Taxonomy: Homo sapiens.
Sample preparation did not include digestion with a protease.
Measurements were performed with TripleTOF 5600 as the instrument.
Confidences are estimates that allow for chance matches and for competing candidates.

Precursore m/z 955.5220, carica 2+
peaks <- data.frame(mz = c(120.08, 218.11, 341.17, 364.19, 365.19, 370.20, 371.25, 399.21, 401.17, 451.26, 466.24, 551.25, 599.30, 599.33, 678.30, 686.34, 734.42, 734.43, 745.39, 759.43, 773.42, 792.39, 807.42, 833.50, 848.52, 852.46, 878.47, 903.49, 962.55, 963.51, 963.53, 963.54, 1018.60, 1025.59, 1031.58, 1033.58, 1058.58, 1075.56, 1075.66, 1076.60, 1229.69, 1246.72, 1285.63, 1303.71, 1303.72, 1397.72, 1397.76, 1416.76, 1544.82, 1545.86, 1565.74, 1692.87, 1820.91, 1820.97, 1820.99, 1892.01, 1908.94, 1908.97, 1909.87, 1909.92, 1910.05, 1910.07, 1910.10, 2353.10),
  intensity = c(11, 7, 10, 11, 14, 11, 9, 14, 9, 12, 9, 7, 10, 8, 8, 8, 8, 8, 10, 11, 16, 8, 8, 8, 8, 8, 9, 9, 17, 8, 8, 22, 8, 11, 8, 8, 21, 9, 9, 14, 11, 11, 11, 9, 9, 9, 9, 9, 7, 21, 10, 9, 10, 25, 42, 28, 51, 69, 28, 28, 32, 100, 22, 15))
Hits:
1. GKNVNAGGHKLGLGLEFQA	good, 90%
Formula: C84H136N26O25
Precursor mass error: +6.5 ppm
Share of listed intensity explained: 17%
Marked peaks:
y2: 218.11
y3: 365.19
b16²⁺: 773.42
b10: 963.51
b11-H2O: 1058.58
b11: 1076.60
b13-NH3: 1229.69
b13: 1246.72
b14: 1303.72
y14: 1397.76
b16: 1545.86
b18: 1820.97